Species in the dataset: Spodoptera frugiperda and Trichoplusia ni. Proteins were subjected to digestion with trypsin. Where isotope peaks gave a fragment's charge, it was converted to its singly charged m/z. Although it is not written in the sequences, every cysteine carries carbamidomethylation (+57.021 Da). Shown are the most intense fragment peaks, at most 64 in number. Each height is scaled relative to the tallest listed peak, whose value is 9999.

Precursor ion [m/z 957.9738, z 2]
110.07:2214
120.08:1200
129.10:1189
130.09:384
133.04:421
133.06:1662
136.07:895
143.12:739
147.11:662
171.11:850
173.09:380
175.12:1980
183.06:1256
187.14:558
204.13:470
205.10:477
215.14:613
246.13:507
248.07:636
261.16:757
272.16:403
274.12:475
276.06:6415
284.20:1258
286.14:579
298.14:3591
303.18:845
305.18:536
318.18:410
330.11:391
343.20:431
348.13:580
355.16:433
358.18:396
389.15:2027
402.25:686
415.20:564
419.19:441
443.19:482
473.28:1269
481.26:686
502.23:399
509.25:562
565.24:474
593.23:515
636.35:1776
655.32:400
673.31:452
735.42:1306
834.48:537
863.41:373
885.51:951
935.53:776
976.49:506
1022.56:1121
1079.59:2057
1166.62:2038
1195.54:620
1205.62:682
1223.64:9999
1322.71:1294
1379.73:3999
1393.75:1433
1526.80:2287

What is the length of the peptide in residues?
Residue count: 18.

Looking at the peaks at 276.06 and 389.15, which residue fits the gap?
The match is leucine or isoleucine (L/I): gap 113.09, residue mass 113.08.

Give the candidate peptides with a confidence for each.
DCIFGVGSGSTVVYAVQR (99%)

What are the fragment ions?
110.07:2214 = unknown
120.08:1200 = immonium F
129.10:1189 = unknown
130.09:384 = unknown
133.04:421 = immonium C(cam)
133.06:1662 = unknown
136.07:895 = immonium Y
143.12:739 = int AV-CO
147.11:662 = unknown
171.11:850 = int AV
173.09:380 = unknown
175.12:1980 = y1
183.06:1256 = unknown
187.14:558 = unknown
204.13:470 = unknown
205.10:477 = int FG
215.14:613 = unknown
246.13:507 = int CI-CO
248.07:636 = a2
261.16:757 = int IF
272.16:403 = unknown
274.12:475 = int CI
276.06:6415 = b2
284.20:1258 = unknown
286.14:579 = unknown
298.14:3591 = unknown
303.18:845 = y2
305.18:536 = unknown
318.18:410 = int IFG
330.11:391 = unknown
343.20:431 = unknown
348.13:580 = unknown
355.16:433 = unknown
358.18:396 = unknown
389.15:2027 = b3
402.25:686 = y3
415.20:564 = unknown
419.19:441 = unknown
443.19:482 = unknown
473.28:1269 = y4
481.26:686 = unknown
502.23:399 = unknown
509.25:562 = unknown
565.24:474 = a5
593.23:515 = b5
636.35:1776 = y5
655.32:400 = unknown
673.31:452 = unknown
735.42:1306 = y6
834.48:537 = y7
863.41:373 = unknown
885.51:951 = unknown
935.53:776 = y8
976.49:506 = unknown
1022.56:1121 = y9
1079.59:2057 = y10
1166.62:2038 = y11
1195.54:620 = unknown
1205.62:682 = y12-H2O
1223.64:9999 = y12
1322.71:1294 = y13
1379.73:3999 = y14
1393.75:1433 = unknown
1526.80:2287 = y15

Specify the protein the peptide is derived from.
ribose-5-phosphate isomerase (LOC118263912, A0A9R0EGK0, Spodoptera frugiperda), residues 50 to 67 (not unique: other genes encoding it, 1).

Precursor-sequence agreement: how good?
Error in ppm: +1.3 (calculated m/z 957.9726).